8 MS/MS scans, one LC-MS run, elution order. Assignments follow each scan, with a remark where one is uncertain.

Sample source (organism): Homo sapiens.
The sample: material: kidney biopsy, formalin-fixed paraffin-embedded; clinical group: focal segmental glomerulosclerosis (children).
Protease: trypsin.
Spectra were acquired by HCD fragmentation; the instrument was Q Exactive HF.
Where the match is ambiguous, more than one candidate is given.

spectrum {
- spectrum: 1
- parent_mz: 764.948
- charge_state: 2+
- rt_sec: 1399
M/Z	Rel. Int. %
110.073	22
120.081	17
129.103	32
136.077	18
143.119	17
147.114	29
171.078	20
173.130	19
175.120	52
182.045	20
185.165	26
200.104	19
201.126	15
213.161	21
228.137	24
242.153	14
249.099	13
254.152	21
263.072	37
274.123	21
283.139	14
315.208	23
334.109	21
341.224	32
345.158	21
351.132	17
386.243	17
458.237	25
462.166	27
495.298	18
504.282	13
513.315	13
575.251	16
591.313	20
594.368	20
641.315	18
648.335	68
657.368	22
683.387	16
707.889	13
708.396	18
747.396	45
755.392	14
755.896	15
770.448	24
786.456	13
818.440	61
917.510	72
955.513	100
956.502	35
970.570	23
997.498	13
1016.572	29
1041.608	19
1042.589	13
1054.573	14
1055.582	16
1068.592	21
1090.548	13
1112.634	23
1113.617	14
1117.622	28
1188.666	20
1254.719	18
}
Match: VLQATVVAVGSGSK(fo)GK
ID confidence: 85%
Identified fragments:
129.103: y1-H2O
147.114: y1
185.165: a2
213.161: b2
228.137: int AVG
341.224: b3
495.298: b5-H2O
504.282: y5
591.313: y6
594.368: b6-H2O
648.335: y7
747.396: y8
818.440: y9
917.510: y10
1016.572: y11
1117.622: y12
1188.666: y13

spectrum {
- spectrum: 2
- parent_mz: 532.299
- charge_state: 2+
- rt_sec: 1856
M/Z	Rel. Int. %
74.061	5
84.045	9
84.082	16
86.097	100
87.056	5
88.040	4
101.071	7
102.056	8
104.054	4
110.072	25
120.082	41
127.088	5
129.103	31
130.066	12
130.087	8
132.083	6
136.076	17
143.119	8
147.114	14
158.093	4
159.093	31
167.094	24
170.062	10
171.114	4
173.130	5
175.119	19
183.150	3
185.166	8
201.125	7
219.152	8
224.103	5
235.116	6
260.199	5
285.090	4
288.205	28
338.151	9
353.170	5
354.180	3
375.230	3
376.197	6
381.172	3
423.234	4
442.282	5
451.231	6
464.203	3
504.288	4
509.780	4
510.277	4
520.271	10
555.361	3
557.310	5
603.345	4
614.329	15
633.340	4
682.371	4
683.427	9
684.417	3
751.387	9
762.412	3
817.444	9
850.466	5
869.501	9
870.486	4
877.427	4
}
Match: (cam)-HWQIPLGR
ID confidence: 55%
Close rivals: H(cam)WQIPLGR (confidence 20%)
Positional isomers that this scan does not fully resolve.
Identified fragments (first sequence):
84.045: imm(Q-NH3)
86.097: imm(L/I)
101.071: imm(Q)
110.072: imm(H)
158.093: y1-NH3
159.093: imm(W)
167.094: a1
175.119: y1
353.170: a2
381.172: b2
442.282: y4
555.361: y5
683.427: y6
869.501: y7

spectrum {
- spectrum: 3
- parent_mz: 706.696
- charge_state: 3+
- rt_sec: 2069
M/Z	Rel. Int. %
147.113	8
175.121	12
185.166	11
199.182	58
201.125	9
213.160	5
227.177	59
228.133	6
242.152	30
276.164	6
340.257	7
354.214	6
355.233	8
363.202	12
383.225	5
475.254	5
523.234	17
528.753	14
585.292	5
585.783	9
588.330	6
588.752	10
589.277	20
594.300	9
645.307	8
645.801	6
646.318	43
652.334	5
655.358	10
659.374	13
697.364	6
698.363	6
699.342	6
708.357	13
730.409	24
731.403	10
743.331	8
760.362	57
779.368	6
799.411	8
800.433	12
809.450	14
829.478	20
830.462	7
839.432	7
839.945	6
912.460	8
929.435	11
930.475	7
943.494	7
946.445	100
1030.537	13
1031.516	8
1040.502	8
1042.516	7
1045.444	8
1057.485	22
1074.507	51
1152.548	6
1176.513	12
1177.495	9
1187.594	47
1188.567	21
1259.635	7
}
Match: STDHPK(me)YSDMIVAAIQAEK
ID confidence: 20%
Close rivals: STD(me)HPKYSDMIVAAIQAEK (confidence 10%); STDHPKYSD(me)MIVAAIQAEK (confidence 5%)
Positional isomers that this scan does not fully resolve.
Identified fragments (first sequence):
147.113: y1
475.254: y4
523.234: b9++
588.330: y5
588.752: b10++
645.307: b11++
659.374: y6
730.409: y7
829.478: y8
839.432: y15++
1045.444: b9
1176.513: b10

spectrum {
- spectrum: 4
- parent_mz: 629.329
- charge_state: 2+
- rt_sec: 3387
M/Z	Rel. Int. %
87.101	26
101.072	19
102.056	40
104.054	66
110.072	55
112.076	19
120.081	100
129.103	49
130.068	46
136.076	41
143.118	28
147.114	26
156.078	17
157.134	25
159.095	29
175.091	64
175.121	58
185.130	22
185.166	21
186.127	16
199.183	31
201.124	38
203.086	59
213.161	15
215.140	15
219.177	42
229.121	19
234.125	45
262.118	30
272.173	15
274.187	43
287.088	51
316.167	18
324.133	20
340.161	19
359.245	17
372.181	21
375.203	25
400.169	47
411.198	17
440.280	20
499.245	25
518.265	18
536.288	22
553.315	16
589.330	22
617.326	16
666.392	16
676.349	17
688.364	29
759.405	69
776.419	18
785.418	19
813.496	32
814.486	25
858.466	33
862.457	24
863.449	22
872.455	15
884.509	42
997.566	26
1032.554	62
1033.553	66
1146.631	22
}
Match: (fo)-EELVAAVEDVR
ID confidence: 90%
Identified fragments:
102.056: imm(E)
175.121: y1
274.187: y2
287.088: b2
372.181: a3
400.169: b3
499.245: b4
518.265: y4
617.326: y5
688.364: y6
759.405: y7
858.466: y8

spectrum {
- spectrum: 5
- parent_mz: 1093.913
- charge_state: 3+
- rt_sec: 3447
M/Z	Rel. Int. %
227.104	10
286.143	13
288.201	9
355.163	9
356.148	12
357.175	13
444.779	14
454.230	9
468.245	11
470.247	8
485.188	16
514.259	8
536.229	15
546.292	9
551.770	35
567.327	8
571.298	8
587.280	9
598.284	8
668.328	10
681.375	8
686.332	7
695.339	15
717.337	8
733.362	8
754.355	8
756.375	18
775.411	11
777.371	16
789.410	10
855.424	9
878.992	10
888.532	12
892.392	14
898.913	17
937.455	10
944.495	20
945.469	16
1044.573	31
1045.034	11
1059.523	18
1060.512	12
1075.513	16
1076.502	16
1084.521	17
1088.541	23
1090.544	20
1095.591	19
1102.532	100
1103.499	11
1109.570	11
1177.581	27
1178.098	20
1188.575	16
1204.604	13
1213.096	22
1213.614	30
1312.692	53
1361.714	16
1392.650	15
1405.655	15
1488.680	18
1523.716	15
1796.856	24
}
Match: VADALTNAVAHVDDMPNALSALSDLHAHK(me)LR
ID confidence: 35%
Identified fragments:
286.143: b3
288.201: y2
357.175: b4
444.779: y7++
571.298: b6
668.328: b7-NH3
681.375: y12++
756.375: b8
878.992: y16++
888.532: y7
944.495: y17++
1059.523: y19++
1177.581: y21++
1204.604: y22-NH3++
1213.096: y22++
1392.650: b14
1523.716: b15

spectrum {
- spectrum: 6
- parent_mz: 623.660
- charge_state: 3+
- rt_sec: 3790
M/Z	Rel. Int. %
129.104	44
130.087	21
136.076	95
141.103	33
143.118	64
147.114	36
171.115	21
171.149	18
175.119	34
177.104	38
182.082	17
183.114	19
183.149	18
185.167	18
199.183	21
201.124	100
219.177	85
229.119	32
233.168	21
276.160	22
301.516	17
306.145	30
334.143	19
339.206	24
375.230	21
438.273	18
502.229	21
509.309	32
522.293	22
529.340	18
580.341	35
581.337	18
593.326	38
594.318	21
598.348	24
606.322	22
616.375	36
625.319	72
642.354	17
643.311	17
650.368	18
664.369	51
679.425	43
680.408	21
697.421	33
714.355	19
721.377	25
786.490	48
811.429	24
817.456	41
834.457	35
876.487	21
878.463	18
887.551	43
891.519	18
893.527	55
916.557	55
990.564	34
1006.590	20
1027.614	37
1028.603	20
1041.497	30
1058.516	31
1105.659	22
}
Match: E(me)QLK(me)AVMDDFAAFVEK
ID confidence: 85%
Identified fragments:
129.104: y1-H2O
130.087: y1-NH3
147.114: y1
276.160: y2
375.230: y3
509.309: b4-H2O
522.293: y4
580.341: b5-H2O
581.337: b5-NH3
593.326: y5
598.348: b5
664.369: y6
679.425: b6-H2O
680.408: b6-NH3
697.421: b6
811.429: y7
1041.497: y9
1058.516: b9

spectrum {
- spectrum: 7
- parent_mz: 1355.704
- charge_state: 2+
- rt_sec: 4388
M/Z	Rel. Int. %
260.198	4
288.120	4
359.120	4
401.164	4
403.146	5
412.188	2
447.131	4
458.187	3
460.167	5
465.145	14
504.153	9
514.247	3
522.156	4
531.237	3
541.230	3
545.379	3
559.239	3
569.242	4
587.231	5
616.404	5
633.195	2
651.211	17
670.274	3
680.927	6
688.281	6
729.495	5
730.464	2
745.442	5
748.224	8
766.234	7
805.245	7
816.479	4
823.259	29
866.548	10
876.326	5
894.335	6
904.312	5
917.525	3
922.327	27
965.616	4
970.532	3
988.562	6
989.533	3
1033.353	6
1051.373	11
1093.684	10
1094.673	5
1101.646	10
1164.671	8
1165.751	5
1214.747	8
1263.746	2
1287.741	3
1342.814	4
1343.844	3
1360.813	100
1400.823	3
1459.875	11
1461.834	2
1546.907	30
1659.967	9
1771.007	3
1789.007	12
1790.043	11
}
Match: C(pyrocam)GYTGEDGVEISVPVAGAVHLATAILK
ID confidence: 70%
Identified fragments:
260.198: y2
288.120: int TGE
359.120: int GEDG
403.146: int TGED
447.131: b4-H2O
465.145: b4
504.153: b5-H2O
522.156: b5
616.404: y6
633.195: b6-H2O
651.211: b6
680.927: y14++
729.495: y7
730.464: y15++
748.224: b7-H2O
766.234: b7
805.245: b8-H2O
823.259: b8
866.548: y8
894.335: a9
904.312: b9-H2O
922.327: b9
965.616: y9
1033.353: b10-H2O
1051.373: b10
1093.684: y11
1342.814: y14-H2O
1360.813: y14
1459.875: y15
1546.907: y16

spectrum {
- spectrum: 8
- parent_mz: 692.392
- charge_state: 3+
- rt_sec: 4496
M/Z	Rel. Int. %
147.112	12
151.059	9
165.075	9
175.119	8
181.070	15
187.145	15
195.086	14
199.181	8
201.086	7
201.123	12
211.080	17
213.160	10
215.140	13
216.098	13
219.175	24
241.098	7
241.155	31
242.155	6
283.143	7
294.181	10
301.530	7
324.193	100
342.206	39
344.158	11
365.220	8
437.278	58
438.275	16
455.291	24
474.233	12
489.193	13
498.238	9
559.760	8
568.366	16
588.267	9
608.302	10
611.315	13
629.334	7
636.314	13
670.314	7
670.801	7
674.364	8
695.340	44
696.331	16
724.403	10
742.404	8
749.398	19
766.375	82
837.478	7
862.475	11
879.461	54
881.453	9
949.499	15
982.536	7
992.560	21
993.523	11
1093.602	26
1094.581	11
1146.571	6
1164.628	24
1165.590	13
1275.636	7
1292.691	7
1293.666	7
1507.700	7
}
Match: (fo)-LVTLISQQATLLASNEAFK
ID confidence: 90%
Identified fragments:
147.112: y1
187.145: int TL-CO
201.086: int EA
201.123: int VT
213.160: a2
215.140: int TL
216.098: int SQ
241.155: b2
294.181: y2
324.193: b3-H2O
342.206: b3
344.158: int SQQ
365.220: y3
437.278: b4-H2O
455.291: b4
568.366: b5
608.302: y5
695.340: y6
766.375: y7
879.461: y8
992.560: y9
1093.602: y10
1164.628: y11
1275.636: y12-NH3
1292.691: y12